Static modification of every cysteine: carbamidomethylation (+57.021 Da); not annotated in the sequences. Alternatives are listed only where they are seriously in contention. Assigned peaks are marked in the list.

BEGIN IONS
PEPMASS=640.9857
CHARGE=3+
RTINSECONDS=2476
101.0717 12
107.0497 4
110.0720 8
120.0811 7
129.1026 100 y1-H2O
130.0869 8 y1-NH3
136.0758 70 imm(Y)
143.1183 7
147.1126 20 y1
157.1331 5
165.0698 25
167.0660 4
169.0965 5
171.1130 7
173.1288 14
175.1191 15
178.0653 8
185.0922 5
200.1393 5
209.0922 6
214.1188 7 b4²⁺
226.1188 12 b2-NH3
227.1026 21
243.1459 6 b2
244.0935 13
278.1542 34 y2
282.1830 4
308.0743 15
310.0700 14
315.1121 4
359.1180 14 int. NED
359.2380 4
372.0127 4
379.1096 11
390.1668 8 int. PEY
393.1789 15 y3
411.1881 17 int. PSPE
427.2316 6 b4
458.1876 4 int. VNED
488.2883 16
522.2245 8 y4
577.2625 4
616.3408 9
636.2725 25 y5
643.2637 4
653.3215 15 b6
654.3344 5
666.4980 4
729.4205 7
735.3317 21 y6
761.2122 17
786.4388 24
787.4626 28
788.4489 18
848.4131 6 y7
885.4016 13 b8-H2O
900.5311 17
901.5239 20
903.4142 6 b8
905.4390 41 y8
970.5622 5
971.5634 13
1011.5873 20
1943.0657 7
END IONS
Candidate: NKPSPEYSIGLVNEDMK
Certainty: 99%
Other candidates: n/a
PTMs: none; Calculated mass: 1919.9299 Da; Matched intensity: 51%; Backbone bonds with an ion: 12 of 16; Source protein: L-lactate permease (TPE_1251, S6A3P1); Precursor neutral mass: 1919.935 Da; Order not shown by the fragments: N1-K2, P3-S4, P5-E6, Y7-S8

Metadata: Conditions of this sample: organism: Treponema pedis; material: cell pellet. Proteins were digested with trypsin. MS/MS acquired on Q Exactive.